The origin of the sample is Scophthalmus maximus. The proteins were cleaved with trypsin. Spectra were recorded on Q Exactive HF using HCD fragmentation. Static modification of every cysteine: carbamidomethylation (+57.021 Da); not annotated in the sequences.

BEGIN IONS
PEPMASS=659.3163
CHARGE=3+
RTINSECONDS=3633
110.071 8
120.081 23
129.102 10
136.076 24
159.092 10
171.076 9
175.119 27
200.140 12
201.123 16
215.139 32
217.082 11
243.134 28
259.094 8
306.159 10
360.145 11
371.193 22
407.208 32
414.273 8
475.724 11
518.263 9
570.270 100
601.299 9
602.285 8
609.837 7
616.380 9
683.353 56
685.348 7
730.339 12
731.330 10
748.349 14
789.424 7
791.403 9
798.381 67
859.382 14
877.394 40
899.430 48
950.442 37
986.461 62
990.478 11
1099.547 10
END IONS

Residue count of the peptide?
16 residues long.

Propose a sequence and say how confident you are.
LEQFTEELSTDIYTMR
How sure: very strong
Runners-up: none close

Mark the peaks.
| m/z | ion |
|---|---|
| 175.119 | y1 +R |
| 306.159 | y2 +M |
| 407.208 | y3 +T |
| 570.270 | y4 +Y |
| 683.353 | y5 +I |
| 798.381 | y6 +D |
| 899.430 | y7 +T |
| 986.461 | y8 +S |
| 1099.547 | y9 +L |
| 243.134 | b2 +LE |
| 371.193 | b3 +Q |
| 518.263 | b4 +F |
| 748.349 | b6 +TE |
| 877.394 | b7 +E |
| 990.478 | b8 +L |
| 601.299 | b5-H2O |
| 602.285 | b5-NH3 |
| 730.339 | b6-H2O |
| 731.330 | b6-NH3 |
| 859.382 | b7-H2O |
| 215.139 | a2 |
| 201.123 | internal LS |
| 217.082 | internal TD |
| 259.094 | internal EE |
| 120.081 | F immonium |
| 136.076 | Y immonium |

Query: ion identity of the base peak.
The m/z 570.270 peak is y4, meaning the last 4 residues (YTMR), charge 1+.

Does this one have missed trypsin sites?
No.